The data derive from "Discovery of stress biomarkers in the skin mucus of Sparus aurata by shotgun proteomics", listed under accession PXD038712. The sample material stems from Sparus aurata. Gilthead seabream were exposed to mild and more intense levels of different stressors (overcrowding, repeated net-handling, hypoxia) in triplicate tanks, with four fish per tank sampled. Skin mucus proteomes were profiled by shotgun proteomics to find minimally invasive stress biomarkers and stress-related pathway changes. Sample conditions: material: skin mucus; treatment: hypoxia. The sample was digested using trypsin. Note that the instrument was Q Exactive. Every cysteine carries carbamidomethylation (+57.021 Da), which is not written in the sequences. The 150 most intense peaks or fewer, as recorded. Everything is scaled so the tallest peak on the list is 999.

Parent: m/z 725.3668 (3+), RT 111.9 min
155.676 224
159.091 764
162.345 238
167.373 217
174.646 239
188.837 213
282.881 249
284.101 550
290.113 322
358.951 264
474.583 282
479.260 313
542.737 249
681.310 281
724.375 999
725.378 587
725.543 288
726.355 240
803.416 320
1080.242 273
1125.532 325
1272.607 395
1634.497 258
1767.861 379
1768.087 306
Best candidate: RPPSAFFVFCSEYRPSVK [60%]
Observed mass: 2173.079 Da
Marked peaks: [(1272.607, "y10"), (1125.532, "y9"), (803.416, "b7")]